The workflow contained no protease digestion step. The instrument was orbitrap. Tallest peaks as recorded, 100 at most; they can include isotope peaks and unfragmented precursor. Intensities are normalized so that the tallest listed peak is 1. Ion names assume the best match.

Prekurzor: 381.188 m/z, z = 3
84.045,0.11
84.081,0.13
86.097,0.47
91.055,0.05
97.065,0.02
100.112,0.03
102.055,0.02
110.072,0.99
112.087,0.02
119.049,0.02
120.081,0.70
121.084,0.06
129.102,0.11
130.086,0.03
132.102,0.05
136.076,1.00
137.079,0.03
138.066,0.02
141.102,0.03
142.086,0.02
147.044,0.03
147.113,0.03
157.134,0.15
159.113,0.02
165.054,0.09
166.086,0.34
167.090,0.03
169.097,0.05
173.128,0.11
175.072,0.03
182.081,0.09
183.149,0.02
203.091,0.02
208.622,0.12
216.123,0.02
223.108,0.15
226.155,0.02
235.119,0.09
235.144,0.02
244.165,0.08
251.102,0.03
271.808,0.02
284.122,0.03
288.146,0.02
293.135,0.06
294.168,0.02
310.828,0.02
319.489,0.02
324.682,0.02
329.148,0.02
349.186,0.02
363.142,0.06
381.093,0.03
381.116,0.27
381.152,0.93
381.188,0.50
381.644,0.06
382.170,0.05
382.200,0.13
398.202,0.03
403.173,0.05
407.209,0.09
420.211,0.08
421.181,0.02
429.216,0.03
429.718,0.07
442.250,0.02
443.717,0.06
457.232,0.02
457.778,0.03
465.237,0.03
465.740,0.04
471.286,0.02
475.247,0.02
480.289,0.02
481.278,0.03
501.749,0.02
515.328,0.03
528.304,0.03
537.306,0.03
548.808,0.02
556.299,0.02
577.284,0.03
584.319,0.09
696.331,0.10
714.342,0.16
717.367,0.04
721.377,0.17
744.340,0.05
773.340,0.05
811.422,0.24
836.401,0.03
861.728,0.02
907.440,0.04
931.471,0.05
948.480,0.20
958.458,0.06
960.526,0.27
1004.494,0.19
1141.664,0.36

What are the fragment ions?
ion	m/z
imm(H)	110.072
imm(R-NH3)	112.087
imm(F)	120.081
imm(F) M+1	121.084
imm(Y)	136.076
imm(Y) M+1	137.079
int(PA-CO)	141.102
y(1)	166.086
y(1) M+1	167.090
int(PA)	169.097
b(2)	235.119
int(PAD)	284.122
b(3)-H2O	288.146
int(HR)	294.168
y(2)	329.148
parent(3+)	381.188
b(7)-H2O(2+)	398.202
b(4)-H2O	403.173
b(7)(2+)	407.209
b(4)	421.181
int(HRVY)	556.299
int(PADHR)	577.284
y(4)	584.319
b(6)-H2O	696.331
b(6)	714.342
y(5)	721.377
y(6)	836.401
y(7)	907.440
b(8)-H2O	958.458
y(8)	1004.494

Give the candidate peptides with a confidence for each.
  HPADHRVYF, probability 99%

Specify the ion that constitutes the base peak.
Peak at m/z 136.076, assigned imm(Y): the immonium ion of tyrosine.

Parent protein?
Proline dehydrogenase 1, mitochondrial (PRODH, O43272), residues 516 to 524.

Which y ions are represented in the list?
y1, y2, y4, y5, y6, y7 and y8.